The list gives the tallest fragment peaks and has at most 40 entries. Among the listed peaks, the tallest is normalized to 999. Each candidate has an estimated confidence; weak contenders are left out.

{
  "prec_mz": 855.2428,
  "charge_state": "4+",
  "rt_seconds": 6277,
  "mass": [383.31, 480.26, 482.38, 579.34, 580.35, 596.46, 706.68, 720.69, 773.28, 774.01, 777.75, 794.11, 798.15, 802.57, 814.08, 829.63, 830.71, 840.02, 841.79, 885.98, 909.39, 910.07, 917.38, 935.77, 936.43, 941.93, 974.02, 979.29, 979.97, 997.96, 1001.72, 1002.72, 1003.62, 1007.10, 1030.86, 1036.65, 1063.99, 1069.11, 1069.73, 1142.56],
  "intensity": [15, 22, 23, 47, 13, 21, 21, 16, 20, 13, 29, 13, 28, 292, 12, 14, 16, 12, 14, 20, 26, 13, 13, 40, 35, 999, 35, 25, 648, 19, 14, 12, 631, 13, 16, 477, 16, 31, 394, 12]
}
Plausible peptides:
1. VLVVANPANTNALILKEFAPSIPEKNITALTR	0.90
Calculated monoisotopic mass: 3416.9395 Da
Error: +0.8 ppm
Explained intensity: 79%
Bonds covered: 6 of 31
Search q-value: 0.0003
Source protein: Malate dehydrogenase (KIW84_063357, A0A9D4W9U4)
Species: Pisum sativum
Order taken from the database: V1-L2, A8-R32
Fragment matches:
- y26³⁺, 941.93
- y27³⁺, 979.97
- y28³⁺, 1003.62
- y29³⁺, 1036.65
- y30³⁺, 1069.73
- b6-NH3, 579.34
- y25³⁺, 909.39
- b5, 482.38
- b6, 596.46
- b6-NH3 M+1, 580.35

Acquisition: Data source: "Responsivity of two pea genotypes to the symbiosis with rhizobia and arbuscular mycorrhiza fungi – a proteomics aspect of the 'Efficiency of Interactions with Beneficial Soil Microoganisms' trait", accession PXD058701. Organism of origin: Lathyrus oleraceus. Sample conditions: strain: k-3358 (low responsive); material: root; treatment: non-inoculated control; time: 4 weeks growth; medium: non-sterile soil. Protease for the digest: trypsin. Peptides were fragmented with CID and the spectra were recorded on LTQ Orbitrap. MS2 resolution: low (0.5 m/z tolerance).